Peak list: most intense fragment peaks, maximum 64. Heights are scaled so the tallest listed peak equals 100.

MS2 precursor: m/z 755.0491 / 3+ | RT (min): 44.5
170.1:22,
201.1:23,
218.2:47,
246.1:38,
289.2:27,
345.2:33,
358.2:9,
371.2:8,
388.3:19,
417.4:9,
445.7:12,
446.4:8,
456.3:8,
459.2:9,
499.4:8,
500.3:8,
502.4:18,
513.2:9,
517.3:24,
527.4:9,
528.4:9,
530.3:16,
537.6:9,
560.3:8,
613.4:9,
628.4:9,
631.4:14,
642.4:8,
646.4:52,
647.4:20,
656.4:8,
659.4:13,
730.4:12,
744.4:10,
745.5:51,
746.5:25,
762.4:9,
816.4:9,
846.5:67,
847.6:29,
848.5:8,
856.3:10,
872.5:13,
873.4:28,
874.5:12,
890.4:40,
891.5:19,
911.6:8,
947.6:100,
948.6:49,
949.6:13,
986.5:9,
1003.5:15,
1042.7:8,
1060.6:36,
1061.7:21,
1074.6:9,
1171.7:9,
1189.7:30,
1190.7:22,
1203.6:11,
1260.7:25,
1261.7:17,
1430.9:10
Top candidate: NMVNATMAGLAELTTVEEVAAK
Confidence: secure, 99%
Other contenders: none
Mods: none; Formula: C95H163N25O34S2; Theoretical neutral mass: 2262.1236 Da; Mass error: +0.8 ppm; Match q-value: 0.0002
Peak identities:
218.2: y2 +AK
289.2: y3 +A
388.3: y4 +V
517.3: y5 +E
646.4: y6 +E
745.5: y7 +V
846.5: y8 +T
947.6: y9 +T
1060.6: y10 +L
1189.7: y11 +E
1260.7: y12 +A
1430.9: y14 +GL
246.1: b2 +NM
345.2: b3 +V
459.2: b4 +N
530.3: b5 +A
762.4: b7 +TM
417.4: b8++ +A
890.4: b9 +G
1003.5: b10 +L
1074.6: b11 +A
1203.6: b12 +E
201.1: y2-NH3
371.2: y4-NH3
499.4: y5-H2O
500.3: y5-NH3
628.4: y6-H2O
1042.7: y10-H2O
1171.7: y11-H2O
513.2: b5-NH3
613.4: b6-H2O
744.4: b7-H2O
816.4: b8-NH3
872.5: b9-H2O
873.4: b9-NH3
986.5: b10-NH3
502.4: b10++ or a5
647.4: y6 iso1
746.5: y7 iso1
847.6: y8 iso1
874.5: b9-NH3 iso1
891.5: b9 iso1
948.6: y9 iso1
1061.7: y10 iso1
1190.7: y11 iso1
1261.7: y12 iso1

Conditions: For digestion, trypsin was used. Fragment spectra were generated by HCD and measured on Orbitrap Fusion Lumos. Low-resolution MS/MS; allow 0.5 m/z on fragment masses.